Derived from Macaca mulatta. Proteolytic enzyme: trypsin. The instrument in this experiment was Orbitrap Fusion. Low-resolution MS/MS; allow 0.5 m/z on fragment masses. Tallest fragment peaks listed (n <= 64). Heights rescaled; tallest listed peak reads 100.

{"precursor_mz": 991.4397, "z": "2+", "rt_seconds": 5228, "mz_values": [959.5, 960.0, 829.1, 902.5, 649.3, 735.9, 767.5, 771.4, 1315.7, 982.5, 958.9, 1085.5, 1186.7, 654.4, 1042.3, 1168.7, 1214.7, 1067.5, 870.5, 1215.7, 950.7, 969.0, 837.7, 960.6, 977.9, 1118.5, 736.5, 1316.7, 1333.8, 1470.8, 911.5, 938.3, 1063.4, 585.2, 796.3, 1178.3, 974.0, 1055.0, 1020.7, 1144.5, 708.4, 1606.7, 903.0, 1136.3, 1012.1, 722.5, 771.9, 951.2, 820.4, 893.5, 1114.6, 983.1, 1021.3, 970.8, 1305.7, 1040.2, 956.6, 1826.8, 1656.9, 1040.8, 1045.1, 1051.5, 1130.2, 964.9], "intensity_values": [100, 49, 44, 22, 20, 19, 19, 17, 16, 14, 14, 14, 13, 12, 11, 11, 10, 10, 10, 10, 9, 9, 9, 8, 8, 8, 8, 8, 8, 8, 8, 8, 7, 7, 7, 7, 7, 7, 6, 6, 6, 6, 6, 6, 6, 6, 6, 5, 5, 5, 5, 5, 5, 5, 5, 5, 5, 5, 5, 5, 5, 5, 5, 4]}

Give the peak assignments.
649.3 is y5 | 796.3 is y6 +F | 1606.7 is y13 | 708.4 is b4 | 837.7 is b5 +E | 1085.5 is b7 +TF | 1186.7 is b8 +T | 1333.8 is b9 +F | 1470.8 is b10 +H | 735.9 is b10^2 | 771.4 is b11^2 +A | 1656.9 is b12 +D | 829.1 is b12^2 | 902.5 is b13^2 +M(ox) | 820.4 is b5-NH3 | 1067.5 is b7-H2O | 1168.7 is b8-H2O | 1315.7 is b9-H2O | 1305.7 is a9 | 982.5 is prec-H2O^2

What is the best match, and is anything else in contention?
(tmtpro)-AFNAETFTFHADM(ox)C(cam) (prob. 0.99)

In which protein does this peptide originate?
Albumin (ALB, Q28522), residues 517 to 530; it is shared, with other genes numbering 1.

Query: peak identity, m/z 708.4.
At m/z 708.4 the ion is b4, which denotes the first 4 residues (AFNA), charge 1+.

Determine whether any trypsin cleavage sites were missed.
No missed sites.

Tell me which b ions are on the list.
b4, b5, b7, b8, b9, b10, b11, b12 and b13.